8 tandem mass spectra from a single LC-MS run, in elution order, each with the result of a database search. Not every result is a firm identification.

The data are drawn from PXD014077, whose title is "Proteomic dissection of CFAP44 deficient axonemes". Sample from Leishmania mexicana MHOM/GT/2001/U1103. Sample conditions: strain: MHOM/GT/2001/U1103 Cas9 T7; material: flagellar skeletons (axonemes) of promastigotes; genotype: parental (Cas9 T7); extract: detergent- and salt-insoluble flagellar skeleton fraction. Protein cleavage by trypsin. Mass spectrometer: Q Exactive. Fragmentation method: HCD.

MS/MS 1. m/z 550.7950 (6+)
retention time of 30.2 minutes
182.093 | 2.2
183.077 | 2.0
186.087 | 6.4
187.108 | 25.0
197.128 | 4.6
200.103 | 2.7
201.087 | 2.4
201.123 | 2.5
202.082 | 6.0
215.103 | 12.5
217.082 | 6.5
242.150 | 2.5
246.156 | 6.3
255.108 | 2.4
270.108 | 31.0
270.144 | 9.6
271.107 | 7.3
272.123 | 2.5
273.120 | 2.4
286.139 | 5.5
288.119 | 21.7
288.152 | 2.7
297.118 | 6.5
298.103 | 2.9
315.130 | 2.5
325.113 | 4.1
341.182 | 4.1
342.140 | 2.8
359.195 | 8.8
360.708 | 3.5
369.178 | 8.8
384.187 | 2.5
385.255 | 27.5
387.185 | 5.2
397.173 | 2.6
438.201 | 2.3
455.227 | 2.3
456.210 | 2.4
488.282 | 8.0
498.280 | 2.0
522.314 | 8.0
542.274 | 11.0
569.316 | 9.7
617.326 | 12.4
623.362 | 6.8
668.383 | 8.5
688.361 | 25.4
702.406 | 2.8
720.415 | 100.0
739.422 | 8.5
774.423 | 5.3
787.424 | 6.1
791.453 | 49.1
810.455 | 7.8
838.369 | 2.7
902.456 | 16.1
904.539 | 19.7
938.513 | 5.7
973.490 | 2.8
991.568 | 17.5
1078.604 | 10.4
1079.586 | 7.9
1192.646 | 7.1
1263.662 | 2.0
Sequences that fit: none found

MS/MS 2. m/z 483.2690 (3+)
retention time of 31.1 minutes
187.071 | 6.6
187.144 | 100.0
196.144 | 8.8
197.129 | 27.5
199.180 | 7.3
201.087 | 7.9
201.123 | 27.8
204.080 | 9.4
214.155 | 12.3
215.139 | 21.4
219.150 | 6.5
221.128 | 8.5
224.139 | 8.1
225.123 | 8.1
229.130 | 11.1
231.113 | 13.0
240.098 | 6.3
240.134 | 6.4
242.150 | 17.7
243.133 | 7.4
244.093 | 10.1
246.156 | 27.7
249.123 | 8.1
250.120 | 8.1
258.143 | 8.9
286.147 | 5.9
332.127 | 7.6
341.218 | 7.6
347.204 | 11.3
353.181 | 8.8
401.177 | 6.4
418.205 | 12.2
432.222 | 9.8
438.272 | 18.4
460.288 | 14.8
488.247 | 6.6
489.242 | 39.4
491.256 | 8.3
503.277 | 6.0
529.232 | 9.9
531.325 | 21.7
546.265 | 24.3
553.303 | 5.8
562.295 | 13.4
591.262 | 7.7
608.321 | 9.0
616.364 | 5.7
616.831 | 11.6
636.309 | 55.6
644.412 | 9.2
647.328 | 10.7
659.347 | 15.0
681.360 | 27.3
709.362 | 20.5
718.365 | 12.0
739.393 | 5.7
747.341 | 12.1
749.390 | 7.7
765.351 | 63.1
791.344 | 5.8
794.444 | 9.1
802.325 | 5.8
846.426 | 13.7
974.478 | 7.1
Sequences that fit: {"TLQLQQATTMRR with an M+1 precursor": "tentative, 60%"}
Explained peaks:
a2 187.14
b2-H2O 197.13
b2 215.14
y7²⁺ 432.22
b4-H2O 438.27
y10-NH3²⁺ 608.32
y10²⁺ 616.83
y5-NH3 647.33
y6-NH3 718.37
y7-NH3 846.43
y8-NH3 974.48

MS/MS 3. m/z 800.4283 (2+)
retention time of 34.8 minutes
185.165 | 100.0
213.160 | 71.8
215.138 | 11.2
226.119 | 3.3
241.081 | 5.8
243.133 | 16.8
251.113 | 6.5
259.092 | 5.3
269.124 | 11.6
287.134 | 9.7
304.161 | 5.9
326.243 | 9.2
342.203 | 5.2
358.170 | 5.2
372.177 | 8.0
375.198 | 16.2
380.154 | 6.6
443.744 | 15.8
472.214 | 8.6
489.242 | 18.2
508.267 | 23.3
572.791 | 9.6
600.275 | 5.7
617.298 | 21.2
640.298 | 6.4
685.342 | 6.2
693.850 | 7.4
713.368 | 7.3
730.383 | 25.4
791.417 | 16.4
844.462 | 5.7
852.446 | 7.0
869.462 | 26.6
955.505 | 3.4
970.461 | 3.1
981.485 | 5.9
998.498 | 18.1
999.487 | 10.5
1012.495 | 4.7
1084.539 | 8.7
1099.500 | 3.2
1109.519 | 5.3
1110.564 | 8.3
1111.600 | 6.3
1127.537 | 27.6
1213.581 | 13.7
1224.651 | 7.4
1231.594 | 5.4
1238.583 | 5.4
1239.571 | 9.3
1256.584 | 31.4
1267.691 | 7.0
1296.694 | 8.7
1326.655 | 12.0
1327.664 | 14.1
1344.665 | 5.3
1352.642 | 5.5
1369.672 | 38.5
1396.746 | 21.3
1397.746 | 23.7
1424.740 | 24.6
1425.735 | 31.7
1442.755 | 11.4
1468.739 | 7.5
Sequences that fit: {"LVLEEERLQNAER with an M+1 precursor": "firm, 99%"}
Explained peaks:
a2 185.17
b2 213.16
internal LE-CO 215.14
internal EE-H2O 241.08
internal LE 243.13
internal EE 259.09
y2-NH3 287.13
y2 304.16
b3 326.24
internal VLE 342.20
y3-NH3 358.17
internal LEE 372.18
y3 375.20
y7²⁺ 443.74
y4-NH3 472.21
y4 489.24
y8²⁺ 508.27
y9²⁺ 572.79
y5-NH3 600.28
y5 617.30
y11-NH3²⁺ 685.34
y11²⁺ 693.85
b6 713.37
y6 730.38
parent-NH3²⁺ 791.42
b7-NH3 852.45
b7 869.46
y8-NH3 998.50
y9-NH3 1127.54
b10 1224.65
y10-NH3 1256.58
y11-NH3 1369.67
a12 1396.75
a12 M+1 1397.75
b12 1424.74
b12 M+1 1425.74
y12-NH3 1468.74

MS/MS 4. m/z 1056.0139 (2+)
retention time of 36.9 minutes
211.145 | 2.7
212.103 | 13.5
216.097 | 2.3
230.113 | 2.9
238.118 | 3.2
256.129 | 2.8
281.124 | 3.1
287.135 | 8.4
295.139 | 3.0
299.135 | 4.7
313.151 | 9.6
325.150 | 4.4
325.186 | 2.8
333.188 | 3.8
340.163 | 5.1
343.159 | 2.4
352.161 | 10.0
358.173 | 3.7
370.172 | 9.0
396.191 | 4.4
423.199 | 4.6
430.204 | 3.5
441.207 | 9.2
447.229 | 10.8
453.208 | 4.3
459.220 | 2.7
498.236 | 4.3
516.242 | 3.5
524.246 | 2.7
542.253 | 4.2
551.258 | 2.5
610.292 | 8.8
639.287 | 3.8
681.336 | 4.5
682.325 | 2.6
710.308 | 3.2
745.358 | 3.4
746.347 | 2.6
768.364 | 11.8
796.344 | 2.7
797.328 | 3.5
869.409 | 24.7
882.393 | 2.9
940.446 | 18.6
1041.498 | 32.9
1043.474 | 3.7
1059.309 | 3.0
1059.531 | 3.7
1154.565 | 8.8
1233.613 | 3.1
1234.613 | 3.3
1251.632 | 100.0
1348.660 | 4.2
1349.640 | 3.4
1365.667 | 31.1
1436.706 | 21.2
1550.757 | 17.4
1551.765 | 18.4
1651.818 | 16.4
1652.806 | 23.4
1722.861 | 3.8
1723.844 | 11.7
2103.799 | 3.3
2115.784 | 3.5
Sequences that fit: {"GTASAATNANPITATSAYNSAR with an M+1 precursor": "firm, 99%"}
Explained peaks:
internal PI 211.15
b3-H2O 212.10
internal TN 216.10
b3 230.11
internal ATN 287.14
b4-H2O 299.14
internal NPI 325.19
y3 333.19
internal AATN 358.17
b5-H2O 370.17
y4-NH3 430.20
b6-H2O 441.21
y4 447.23
b6 459.22
b7-H2O 542.25
y5 610.29
y6 681.34
b9 745.36
y7 768.36
y8 869.41
y9 940.45
y10 1041.50
y11 1154.57
y12-H2O 1233.61
y12-NH3 1234.61
y12 1251.63
y13-NH3 1348.66
y13 1365.67
y14 1436.71
y15 1550.76
y15 M+1 1551.77
y16 1651.82
y17 1722.86

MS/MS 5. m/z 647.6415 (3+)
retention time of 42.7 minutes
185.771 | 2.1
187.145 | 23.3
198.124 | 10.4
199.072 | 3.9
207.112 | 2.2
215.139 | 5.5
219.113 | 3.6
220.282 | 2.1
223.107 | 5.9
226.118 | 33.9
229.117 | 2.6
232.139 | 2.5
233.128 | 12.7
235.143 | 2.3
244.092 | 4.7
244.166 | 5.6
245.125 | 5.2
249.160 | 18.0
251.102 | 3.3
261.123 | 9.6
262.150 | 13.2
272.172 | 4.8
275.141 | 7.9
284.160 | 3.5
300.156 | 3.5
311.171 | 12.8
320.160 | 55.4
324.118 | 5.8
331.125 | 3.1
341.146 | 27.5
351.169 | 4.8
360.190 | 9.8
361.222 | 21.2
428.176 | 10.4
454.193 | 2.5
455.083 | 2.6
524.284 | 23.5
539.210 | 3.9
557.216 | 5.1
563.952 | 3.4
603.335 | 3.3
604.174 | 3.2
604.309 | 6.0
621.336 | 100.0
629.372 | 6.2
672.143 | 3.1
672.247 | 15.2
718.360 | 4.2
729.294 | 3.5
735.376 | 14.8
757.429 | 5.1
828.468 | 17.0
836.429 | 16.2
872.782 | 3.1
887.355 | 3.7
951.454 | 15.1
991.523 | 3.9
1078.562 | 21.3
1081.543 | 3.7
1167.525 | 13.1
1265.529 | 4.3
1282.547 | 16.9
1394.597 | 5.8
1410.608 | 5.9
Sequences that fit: {"GVYIPQDSEDTNPYVSR with an M+1 precursor": "firm, 99%"}
Explained peaks:
internal PQ-CO 198.12
internal PQ 226.12
internal PY-CO 233.13
internal QD 244.09
y2-NH3 245.13
internal PY 261.12
y2 262.15
y5²⁺ 311.17
b3 320.16
internal QDS 331.13
internal PQD 341.15
internal PYV 360.19
y3 361.22
internal PQDS 428.18
y4 524.28
internal PQDSE 557.22
y5-NH3 604.31
y5 621.34
internal PQDSED 672.25
y6-NH3 718.36
y6 735.38
y7 836.43
y8 951.45
y10 1167.53
y11-NH3 1265.53
y11 1282.55
y12 1410.61

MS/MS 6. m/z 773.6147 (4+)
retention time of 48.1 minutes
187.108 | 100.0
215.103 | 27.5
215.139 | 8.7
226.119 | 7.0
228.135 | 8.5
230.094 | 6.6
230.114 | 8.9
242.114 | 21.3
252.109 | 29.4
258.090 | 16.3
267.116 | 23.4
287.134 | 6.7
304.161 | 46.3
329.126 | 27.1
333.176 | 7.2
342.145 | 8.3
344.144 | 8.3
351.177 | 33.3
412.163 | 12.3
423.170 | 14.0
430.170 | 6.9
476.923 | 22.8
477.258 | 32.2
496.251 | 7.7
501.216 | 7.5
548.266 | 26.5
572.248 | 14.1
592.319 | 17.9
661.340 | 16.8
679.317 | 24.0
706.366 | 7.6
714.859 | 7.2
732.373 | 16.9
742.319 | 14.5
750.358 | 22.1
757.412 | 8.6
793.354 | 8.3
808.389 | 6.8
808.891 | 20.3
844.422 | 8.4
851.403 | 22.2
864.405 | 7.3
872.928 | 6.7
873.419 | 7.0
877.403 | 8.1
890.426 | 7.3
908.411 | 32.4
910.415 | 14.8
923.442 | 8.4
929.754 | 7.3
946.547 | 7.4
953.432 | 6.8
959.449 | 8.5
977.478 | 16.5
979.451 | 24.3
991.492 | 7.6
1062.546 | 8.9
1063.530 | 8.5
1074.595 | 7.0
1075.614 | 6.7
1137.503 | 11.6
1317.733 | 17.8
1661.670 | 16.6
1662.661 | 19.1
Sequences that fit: {"NHVLGASATGTAPC[+57.0215]ATAASTLSAAGTAMGGTADK with an M+2 precursor": "good, 90%"}
Explained peaks:
internal ASA 230.11
b2 252.11
internal GASA 287.13
internal APC[+57.0215] 329.13
y3 333.18
b3 351.18
b11-H2O²⁺ 496.25
internal PC[+57.0215]ATA 501.22
y6 548.27
internal PC[+57.0215]ATAA 572.25
b6 592.32
b7-H2O 661.34
b8-H2O 732.37
y10 908.41
y11 979.45
b11-H2O 991.49

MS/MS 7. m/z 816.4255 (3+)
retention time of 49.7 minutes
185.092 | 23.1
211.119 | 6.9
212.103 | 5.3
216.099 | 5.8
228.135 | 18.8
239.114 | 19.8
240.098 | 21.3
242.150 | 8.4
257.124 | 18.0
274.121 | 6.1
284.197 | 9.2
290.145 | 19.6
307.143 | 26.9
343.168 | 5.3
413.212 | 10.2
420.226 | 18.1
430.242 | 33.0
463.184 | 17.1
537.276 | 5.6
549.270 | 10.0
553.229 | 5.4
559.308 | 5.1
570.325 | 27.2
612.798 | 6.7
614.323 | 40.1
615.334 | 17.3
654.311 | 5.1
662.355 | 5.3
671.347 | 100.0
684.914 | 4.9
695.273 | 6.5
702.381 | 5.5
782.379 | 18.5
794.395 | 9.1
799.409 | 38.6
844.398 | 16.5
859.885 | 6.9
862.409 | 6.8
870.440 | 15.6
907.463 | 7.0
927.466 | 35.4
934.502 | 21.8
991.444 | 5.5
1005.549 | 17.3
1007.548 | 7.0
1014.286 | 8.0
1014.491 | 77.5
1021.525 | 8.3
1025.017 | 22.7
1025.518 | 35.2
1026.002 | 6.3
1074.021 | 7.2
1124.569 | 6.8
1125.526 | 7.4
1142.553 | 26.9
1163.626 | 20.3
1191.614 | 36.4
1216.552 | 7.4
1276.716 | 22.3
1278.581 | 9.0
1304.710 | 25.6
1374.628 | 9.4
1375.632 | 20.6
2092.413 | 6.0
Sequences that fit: {"VALNPPRADAWLQSGAQGPSPASR with an M+1 precursor": "firm, 99%"}
Explained peaks:
internal PS 185.09
internal NP 212.10
internal QS 216.10
internal LN 228.14
internal LQ 242.15
internal GAQ 257.12
b3 284.20
y4-NH3 413.21
y4 430.24
internal PPRAD 537.28
y6 614.32
y7-NH3 654.31
y7 671.35
y8-NH3 782.38
y8 799.41
y9 870.44
y10 927.47
b9 934.50
b10 1005.55
y11 1014.49
y20²⁺ 1025.02
y20²⁺ M+1 1025.52
y12-NH3 1125.53
y12 1142.55
a11 1163.63
b11 1191.61
a12 1276.72
b12 1304.71

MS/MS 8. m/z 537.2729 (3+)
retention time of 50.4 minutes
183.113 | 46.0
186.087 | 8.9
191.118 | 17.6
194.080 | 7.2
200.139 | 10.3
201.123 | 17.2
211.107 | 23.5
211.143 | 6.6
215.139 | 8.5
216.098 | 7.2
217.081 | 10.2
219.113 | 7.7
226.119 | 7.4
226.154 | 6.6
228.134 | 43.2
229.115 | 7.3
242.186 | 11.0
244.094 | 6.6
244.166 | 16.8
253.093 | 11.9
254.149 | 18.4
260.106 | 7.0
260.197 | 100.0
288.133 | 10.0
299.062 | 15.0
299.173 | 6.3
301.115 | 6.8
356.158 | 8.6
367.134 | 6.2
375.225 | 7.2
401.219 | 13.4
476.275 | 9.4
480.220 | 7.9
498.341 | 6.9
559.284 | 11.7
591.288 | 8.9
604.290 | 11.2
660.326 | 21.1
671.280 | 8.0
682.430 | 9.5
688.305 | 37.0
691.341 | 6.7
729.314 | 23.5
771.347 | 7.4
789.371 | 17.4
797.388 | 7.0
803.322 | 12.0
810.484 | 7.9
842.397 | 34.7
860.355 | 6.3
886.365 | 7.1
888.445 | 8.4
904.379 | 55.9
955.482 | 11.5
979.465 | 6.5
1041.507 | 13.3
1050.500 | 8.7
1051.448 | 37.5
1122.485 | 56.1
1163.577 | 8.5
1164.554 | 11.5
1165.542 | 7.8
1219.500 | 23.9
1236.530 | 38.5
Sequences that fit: {"LNAFTDRWETDLK with an M+1 precursor": "firm, 99%"}
Explained peaks:
a2 200.14
b2-NH3 211.11
b2 228.13
y2-H2O 242.19
y2 260.20
b3 299.17
y3 375.23
y4 476.28
y11²⁺ 691.34
y9 1163.58